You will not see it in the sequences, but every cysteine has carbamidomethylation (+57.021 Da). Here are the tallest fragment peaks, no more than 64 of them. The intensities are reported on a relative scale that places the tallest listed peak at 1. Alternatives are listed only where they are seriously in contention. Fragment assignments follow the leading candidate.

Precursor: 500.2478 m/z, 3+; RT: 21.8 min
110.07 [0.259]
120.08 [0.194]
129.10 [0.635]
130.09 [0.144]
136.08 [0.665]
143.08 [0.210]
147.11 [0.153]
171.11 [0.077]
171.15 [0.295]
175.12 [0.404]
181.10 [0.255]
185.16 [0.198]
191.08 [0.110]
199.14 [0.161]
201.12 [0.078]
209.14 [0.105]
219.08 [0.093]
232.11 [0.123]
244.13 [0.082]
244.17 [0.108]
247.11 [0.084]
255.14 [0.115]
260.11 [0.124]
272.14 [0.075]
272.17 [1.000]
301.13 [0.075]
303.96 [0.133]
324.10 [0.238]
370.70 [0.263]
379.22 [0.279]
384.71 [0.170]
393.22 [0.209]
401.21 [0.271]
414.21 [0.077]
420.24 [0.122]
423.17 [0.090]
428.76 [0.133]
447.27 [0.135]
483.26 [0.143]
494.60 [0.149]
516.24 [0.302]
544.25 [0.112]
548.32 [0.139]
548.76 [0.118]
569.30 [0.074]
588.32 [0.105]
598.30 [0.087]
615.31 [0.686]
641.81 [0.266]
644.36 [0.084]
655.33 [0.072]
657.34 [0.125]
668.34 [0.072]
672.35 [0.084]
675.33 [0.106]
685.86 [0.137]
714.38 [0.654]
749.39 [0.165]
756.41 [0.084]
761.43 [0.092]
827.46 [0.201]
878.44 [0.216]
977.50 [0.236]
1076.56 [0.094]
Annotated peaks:
ion	m/z
y1 +K	147.11
y4 +GSR	447.27
y5 +T	548.32
y7 +NS	749.39
y8 +E	878.44
y9 +V	977.50
y10 +V	1076.56
y11^2 +V	588.32
y12^2 +C	668.34
b2 +YC	324.10
b3 +V	423.17
y1-H2O	129.10
y1-NH3	130.09
immonium Y	136.08
Likeliest peptide: YCVVVENSTGSRK (high, 99%)
Modified residues: only the fixed ones
Elemental formula: C62H103N19O22S
Intensity explained: 25%
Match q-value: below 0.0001
Source protein: Titin (Ttn, A2ASS6)
Residues: 18678-18690
Species: Mus musculus
Stretches of unproven order: N7-S8, G10-R12
Likely also present: KDKYHLVVDEPR (3+, m/z 500.27): y1 175.12, b2 244.13, y2 272.17, y3 401.21, y4 516.24, y5 615.31, b5 672.35, y6 714.38, y7 827.46

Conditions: The sample was prepared from Mus musculus. Digestion of the proteins employed trypsin. MS instrument: Q Exactive HF | fragmentation: HCD.